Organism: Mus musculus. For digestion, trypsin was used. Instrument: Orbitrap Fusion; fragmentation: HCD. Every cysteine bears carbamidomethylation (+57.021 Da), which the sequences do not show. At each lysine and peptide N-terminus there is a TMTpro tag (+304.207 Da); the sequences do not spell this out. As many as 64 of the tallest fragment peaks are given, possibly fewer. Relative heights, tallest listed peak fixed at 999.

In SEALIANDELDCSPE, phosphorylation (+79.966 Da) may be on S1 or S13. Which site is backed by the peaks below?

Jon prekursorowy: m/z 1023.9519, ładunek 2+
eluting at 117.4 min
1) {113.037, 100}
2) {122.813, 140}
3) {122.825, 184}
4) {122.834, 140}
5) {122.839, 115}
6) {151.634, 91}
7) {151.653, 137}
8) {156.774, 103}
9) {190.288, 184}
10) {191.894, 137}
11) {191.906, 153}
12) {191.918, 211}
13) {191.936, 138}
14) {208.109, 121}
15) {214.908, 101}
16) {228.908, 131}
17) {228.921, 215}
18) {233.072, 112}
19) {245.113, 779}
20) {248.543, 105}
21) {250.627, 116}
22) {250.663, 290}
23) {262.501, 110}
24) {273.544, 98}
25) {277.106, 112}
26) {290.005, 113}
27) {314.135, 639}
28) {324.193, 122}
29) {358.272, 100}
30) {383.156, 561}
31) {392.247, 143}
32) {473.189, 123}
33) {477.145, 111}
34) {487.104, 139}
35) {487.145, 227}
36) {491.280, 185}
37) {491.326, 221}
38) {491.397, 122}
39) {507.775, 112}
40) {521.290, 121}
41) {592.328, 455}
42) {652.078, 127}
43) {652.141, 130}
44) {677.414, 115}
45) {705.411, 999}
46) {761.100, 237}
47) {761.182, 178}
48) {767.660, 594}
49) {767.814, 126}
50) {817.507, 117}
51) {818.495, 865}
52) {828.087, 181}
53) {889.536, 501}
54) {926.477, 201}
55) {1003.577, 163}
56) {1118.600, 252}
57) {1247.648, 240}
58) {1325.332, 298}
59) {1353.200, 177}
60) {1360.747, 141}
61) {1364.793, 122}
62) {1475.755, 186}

Judged by b4 at 705.411, b5 at 818.495 and b6 at 889.536, the fit is to S13 and not to S1. The site is S13, that is, SEALIANDELDCS(ph)PE.

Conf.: 99%
Peak annotations: 705.41 b4, 818.50 b5, 245.11 y2, 314.14 y3-H3PO4, 889.54 b6, 592.33 b3, 1118.60 b8, 1247.65 b9, 1475.76 b11, 1003.58 b7, 392.25 b1, 473.19 internal DELD, 521.29 b2, 677.41 a4